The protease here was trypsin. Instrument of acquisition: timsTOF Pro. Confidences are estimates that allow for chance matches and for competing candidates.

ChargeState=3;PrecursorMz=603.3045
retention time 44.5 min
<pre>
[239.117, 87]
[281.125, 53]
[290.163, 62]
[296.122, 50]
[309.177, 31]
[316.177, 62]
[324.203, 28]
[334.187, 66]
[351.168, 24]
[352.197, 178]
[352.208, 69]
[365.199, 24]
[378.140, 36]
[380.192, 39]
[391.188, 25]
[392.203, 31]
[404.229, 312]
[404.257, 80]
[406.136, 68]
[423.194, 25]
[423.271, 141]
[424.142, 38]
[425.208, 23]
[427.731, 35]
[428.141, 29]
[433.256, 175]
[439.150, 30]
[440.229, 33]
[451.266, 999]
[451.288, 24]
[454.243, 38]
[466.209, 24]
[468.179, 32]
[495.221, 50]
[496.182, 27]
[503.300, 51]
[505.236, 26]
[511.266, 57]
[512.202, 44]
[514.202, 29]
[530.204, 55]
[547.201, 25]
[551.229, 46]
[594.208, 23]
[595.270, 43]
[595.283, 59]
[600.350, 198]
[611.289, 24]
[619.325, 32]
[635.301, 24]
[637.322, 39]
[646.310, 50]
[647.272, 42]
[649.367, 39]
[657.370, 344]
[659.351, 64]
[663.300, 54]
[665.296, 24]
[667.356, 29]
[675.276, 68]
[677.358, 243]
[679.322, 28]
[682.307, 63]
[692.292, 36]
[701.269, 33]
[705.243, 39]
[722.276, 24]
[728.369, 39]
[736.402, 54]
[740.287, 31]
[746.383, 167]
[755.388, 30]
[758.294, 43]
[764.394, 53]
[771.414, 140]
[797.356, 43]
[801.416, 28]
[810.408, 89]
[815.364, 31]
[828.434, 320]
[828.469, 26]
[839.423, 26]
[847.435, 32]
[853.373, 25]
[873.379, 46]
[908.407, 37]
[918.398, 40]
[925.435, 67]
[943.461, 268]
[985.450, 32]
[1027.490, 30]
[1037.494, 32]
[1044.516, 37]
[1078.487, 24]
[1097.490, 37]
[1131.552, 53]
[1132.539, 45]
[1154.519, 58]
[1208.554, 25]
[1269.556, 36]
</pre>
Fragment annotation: 404.229 [y3], 503.300 [y4], 600.350 [y5], 657.370 [y6], 771.414 [y7], 828.434 [y8], 943.461 [y9], 1044.516 [y10], 1131.552 [y11], 679.322 [y13^2+], 239.117 [b2], 352.197 [b3], 451.266 [b4], 677.358 [b6], 764.394 [b7], 1037.494 [b10], 1208.554 [b12], 1027.490 [y10-NH3], 334.187 [b3-H2O], 433.256 [b4-H2O], 659.351 [b6-H2O], 746.383 [b7-H2O], 847.435 [b8-H2O], 324.203 [a3], 423.271 [a4], 649.367 [a6], 736.402 [a7], 440.229 [int. GPVW], 454.243 [int. PVWA]
Assignment: HTIVPESTDGNGPVWAK
Confidence in the match: 0.99
Calculated monoisotopic mass: 1806.8901 Da
Precursor error: +0.9 ppm
Intensity explained: 60%
Cleavages seen: 12 of 16
Observed mass: 1806.892 Da
Residues whose order the peaks leave open: H1-T2, P5-E6, W15-K17